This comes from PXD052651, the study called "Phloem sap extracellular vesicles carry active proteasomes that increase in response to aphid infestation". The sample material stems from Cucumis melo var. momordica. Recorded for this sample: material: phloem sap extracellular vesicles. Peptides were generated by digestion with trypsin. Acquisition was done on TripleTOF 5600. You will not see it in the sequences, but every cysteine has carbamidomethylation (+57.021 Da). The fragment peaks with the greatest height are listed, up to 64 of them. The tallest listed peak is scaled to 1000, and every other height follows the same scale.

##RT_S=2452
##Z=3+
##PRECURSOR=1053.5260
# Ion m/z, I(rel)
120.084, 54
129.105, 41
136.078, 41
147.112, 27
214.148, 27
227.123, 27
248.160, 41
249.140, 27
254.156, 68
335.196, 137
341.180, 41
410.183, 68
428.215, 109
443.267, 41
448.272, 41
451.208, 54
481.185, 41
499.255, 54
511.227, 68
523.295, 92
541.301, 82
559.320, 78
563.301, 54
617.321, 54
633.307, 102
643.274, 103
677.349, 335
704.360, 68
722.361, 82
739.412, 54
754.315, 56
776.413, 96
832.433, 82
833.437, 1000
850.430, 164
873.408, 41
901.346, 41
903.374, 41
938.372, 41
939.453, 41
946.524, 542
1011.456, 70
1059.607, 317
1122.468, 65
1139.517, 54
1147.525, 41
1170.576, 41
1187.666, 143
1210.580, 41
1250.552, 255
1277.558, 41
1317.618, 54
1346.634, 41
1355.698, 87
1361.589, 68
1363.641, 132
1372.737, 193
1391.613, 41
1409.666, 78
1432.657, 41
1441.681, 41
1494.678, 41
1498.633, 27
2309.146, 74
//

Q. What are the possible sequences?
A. ASLSSLYQPDSM(ox)LTFEGQQILGVNDISTK
Assignment confidence: 98%

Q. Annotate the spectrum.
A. 136.078 imm Y | 147.112 y1 | 248.160 y2 | 335.196 y3 | 341.180 b4-H2O | 428.215 b5-H2O | 448.272 y4 | 541.301 b6-H2O | 563.301 y5 | 677.349 y6 | 704.360 b7-H2O | 722.361 b7 | 776.413 y7 | 832.433 b8-H2O | 833.437 y8 | 850.430 b8 | 946.524 y9 | 1059.607 y10 | 1187.666 y11 | 1210.580 y22-NH3++ | 1355.698 y13-NH3 | 1372.737 y13 | 1409.666 b13 | 2309.146 y21

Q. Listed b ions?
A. b7, b8 and b13.